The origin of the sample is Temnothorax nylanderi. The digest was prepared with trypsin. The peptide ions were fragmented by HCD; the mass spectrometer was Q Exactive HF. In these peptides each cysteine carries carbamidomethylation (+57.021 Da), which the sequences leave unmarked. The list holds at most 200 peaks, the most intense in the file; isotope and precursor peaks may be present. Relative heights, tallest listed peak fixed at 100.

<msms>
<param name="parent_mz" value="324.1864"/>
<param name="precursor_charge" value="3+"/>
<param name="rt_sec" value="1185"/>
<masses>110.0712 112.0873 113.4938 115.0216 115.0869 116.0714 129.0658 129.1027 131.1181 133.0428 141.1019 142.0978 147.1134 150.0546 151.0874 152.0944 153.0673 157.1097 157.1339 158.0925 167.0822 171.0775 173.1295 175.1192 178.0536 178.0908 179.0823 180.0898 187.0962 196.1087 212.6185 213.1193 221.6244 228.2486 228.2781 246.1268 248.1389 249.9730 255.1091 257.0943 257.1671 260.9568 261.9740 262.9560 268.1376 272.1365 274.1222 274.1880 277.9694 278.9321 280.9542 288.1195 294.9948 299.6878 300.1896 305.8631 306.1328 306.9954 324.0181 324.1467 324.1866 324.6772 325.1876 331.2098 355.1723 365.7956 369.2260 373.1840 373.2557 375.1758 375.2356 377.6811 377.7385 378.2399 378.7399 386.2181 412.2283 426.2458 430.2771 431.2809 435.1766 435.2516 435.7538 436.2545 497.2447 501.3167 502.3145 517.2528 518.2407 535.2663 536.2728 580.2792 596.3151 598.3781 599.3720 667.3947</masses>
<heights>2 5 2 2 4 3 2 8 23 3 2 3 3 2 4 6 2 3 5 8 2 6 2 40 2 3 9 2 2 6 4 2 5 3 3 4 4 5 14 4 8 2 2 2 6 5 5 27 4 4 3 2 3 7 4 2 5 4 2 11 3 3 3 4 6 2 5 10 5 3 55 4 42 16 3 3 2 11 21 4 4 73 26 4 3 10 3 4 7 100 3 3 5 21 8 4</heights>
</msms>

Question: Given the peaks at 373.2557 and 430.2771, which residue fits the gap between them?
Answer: A gap of 57.0214 fits glycine (G), residue mass 57.0215.

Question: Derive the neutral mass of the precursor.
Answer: 969.537 Da; that is (m/z − 1.00728) times 3.

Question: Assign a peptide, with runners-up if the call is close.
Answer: TDRPAGVVR (99%)

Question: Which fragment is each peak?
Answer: 435.2516 y8²⁺, 377.7385 y7²⁺, 175.1192 y1, 274.1880 y2, 435.7538 y8²⁺ 13C, 430.2771 y4, 378.2399 y7²⁺ 13C, 426.2458 y8-H2O²⁺, 373.1840 b3, 501.3167 y5, 158.0925 y1-NH3, 299.6878 y6²⁺, 355.1723 b3-H2O, 272.1365 int(DR), 369.2260 y7-NH3²⁺, 112.0873 imm(R-NH3), 373.2557 y3, 436.2545 y8²⁺ 13C2, 300.1896 y6²⁺ 13C, 431.2809 y4 13C, 378.7399 y7²⁺ 13C2, 580.2792 b6-H2O, 178.0908 b3-H2O²⁺, 157.1097 y1-H2O, 324.1866 precursor³⁺, 325.1876 int(PAGV), 129.0658 int(AG), 187.0962 b3²⁺

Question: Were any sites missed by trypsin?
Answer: No.

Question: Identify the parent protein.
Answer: 26S proteasome non-ATPase regulatory subunit 12 (DBV15_03915, A0A4S2KPH4, Temnothorax longispinosus), residues 384 to 392.

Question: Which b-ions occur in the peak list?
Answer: b3.

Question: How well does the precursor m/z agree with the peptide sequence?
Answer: Calculated m/z: 324.1858; error: +1.8 ppm.